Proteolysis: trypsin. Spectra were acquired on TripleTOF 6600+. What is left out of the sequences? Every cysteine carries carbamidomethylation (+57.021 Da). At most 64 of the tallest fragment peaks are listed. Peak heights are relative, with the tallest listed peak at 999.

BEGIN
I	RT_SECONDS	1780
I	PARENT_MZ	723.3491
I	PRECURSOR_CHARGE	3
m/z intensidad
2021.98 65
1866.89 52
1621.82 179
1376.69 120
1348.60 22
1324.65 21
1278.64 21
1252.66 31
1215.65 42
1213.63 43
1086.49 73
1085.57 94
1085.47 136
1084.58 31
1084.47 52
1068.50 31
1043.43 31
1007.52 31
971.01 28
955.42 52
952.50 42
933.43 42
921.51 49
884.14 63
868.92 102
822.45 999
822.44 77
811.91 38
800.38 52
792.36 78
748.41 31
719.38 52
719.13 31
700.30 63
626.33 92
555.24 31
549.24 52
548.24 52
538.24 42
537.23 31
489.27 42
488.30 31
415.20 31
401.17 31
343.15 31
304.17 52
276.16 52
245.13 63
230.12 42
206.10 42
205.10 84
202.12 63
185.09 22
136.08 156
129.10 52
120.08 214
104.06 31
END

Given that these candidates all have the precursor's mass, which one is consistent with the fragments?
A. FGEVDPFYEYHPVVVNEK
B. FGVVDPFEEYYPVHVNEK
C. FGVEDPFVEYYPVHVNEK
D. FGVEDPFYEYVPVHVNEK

D fits best. In terms of matched b and y ions, the counts are 11 for A, 5 for B, 8 for C and 13 for D.

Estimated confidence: 99%
Ions assigned: 120.08 [immonium F], 136.08 [immonium Y], 205.10 [b_2], 245.13 [int(PF)], 276.16 [y_2], 415.20 [b_4-H2O], 489.27 [y_4], 548.24 [b_5], 555.24 [int(YEYV)], 626.33 [y_5], 700.30 [int(PFYEY)], 792.36 [b_7], 822.45 [y_7], 921.51 [y_8], 955.42 [b_8], 1084.47 [b_9], 1084.58 [y_9], 1213.63 [y_10], 1376.69 [y_11]